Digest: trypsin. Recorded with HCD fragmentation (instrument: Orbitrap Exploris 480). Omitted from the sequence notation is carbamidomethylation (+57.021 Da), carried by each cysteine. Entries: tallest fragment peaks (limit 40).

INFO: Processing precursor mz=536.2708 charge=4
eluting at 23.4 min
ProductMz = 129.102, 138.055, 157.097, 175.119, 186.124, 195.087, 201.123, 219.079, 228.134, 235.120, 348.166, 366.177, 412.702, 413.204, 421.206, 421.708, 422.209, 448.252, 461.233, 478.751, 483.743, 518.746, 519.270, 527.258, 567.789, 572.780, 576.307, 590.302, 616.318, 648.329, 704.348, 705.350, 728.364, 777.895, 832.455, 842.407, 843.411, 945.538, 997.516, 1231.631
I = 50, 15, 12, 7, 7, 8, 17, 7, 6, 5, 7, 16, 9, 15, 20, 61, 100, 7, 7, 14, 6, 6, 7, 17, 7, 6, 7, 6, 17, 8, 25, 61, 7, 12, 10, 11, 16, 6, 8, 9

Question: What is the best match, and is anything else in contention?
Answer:
1. GVAM[Oxidation]NVVSHPHGGGLHQSVSR (prob. 99%)

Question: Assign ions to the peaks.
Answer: y1 = 175.119, y4 = 448.252, y5 = 576.307, y10 = 997.516, y11^2 = 567.789, y12 = 1231.631, y12^2 = 616.318, y14^2 = 728.364, y15^2 = 777.895, b2 = 157.097, b3 = 228.134, a2 = 129.102, PHGGGL internal = 519.270

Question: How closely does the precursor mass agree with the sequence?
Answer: The error is -0.4 ppm, given a calculated m/z of 536.2710.

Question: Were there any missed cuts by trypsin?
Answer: Missed cleavages: none.